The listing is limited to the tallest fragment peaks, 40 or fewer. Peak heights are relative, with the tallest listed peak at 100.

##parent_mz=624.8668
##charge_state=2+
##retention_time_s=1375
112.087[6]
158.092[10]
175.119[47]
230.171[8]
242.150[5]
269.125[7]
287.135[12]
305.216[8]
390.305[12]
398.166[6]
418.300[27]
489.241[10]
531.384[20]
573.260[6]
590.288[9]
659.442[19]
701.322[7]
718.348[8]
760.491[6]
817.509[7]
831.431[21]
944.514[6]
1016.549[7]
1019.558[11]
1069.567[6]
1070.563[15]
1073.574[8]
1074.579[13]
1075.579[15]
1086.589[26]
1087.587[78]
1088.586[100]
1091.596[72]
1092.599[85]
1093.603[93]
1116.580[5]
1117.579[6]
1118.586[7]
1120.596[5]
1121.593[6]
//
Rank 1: (tmtpro)-LLQTGQER - high, 99%
Matched intensity: 29%; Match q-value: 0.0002; Protein: Large ribosomal subunit protein uL29m (MRPL47, Q9HD33); Location: 155-162; Measured neutral mass: 1247.719 Da; Order not shown by the fragments: Q6-E7
Fragment matches:
112.087: R-NH3 immonium
158.092: y1-NH3+
175.119: y1+
287.135: y2-NH3+
305.216: tag ion
390.305: a1+
418.300: b1+
489.241: y4+
531.384: b2+
573.260: y5-NH3+
590.288: y5+
659.442: b3+
701.322: y6-NH3+
718.348: y6+
760.491: b4+
817.509: b5+
831.431: y7+

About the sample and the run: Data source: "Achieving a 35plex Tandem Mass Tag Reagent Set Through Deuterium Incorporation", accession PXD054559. The sample was obtained from Homo sapiens. Sample conditions: material: cells. The protease used was trypsin. Ions fragmented via HCD.